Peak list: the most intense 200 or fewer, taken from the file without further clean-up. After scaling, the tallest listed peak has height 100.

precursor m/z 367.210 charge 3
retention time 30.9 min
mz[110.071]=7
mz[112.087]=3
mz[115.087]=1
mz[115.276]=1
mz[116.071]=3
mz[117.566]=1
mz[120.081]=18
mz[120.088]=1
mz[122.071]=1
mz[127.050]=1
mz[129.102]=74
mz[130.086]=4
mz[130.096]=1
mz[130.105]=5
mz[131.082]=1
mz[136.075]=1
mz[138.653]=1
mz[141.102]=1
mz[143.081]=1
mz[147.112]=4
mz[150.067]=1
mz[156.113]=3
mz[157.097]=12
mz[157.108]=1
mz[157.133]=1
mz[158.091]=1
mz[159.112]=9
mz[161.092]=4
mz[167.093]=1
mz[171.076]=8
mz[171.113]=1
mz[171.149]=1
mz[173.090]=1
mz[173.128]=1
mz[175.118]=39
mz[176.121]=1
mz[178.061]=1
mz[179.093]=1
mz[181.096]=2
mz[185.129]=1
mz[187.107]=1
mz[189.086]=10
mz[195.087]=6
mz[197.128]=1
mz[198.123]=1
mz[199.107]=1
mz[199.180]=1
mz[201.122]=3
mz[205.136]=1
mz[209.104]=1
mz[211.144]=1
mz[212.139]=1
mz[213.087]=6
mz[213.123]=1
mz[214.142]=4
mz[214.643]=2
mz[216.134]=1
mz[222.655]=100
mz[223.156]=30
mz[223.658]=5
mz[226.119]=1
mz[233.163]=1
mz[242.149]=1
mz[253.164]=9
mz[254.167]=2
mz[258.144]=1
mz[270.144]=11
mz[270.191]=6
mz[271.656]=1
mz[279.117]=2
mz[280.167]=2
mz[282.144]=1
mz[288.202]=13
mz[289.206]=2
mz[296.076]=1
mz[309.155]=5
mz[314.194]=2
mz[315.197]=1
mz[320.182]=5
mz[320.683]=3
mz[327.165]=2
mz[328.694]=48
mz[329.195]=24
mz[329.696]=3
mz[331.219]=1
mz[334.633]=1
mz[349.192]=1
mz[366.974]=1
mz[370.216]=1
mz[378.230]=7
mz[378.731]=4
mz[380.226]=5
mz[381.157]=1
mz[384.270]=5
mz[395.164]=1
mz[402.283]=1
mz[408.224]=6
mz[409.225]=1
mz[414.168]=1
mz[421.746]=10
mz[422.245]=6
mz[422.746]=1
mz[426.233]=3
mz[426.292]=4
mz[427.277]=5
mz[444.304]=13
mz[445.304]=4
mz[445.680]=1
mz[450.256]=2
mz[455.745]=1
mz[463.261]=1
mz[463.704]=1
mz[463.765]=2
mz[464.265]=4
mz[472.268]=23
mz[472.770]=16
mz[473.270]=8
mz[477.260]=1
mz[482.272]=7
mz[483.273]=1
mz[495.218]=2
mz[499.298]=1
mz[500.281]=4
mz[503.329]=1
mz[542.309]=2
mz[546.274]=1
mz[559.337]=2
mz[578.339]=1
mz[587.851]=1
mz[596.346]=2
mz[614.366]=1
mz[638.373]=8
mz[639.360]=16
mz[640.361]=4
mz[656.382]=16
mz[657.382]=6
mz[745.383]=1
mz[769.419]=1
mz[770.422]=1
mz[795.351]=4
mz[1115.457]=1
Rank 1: GVTSVPDIRR
How sure: 99%
Mods: none
Source protein: Integrin-linked kinase-associated serine/threonine phosphatase 2C (ILKAP, Q9H0C8)
Protein positions: 302-311
Fragment assignments:
y1: 175.118
y2: 331.219
y3: 444.304
y3(2+): 222.655
y4(2+): 280.167
y5: 656.382
y5(2+): 328.694
y6(2+): 378.230
y7(2+): 421.746
y8(2+): 472.268
b2: 157.097
b3: 258.144
b9(2+): 463.261
y1-H2O: 157.108
y1-NH3: 158.091
y2-NH3: 314.194
y3-H2O: 426.292
y3-NH3: 427.277
y3-NH3(2+): 214.142
y4-NH3: 542.309
y4-NH3(2+): 271.656
y5-H2O: 638.373
y5-NH3: 639.360
y5-NH3(2+): 320.182
b4-H2O: 327.165
b5-H2O: 426.233
a2: 129.102
internal SV-CO: 159.112
internal TS-CO: 161.092
internal TS-H2O: 171.076
internal VT-CO: 173.128
internal SV: 187.107
internal TS: 189.086
internal VP: 197.128
internal VT: 201.122
internal PD: 213.087
internal IR: 270.191
internal PDIR: 482.272
Imm-R-NH3: 112.087
a2 M+1: 130.105
y1 M+1: 176.121
y3-NH3(2+) M+1: 214.643
y3(2+) M+1: 223.156
y3(2+) M+2: 223.658
y5-NH3(2+) M+1: 320.683
y5(2+) M+1: 329.195
y5(2+) M+2: 329.696
y6(2+) M+1: 378.731
y7(2+) M+1: 422.245
y7(2+) M+2: 422.746
y3 M+1: 445.304
b9(2+) M+1: 463.765
y8(2+) M+1: 472.770
y8(2+) M+2: 473.270
internal PDIR M+1: 483.273
y5-NH3 M+1: 640.361
y5 M+1: 657.382

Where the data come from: Origin (species): Homo sapiens. Acquired with HCD fragmentation.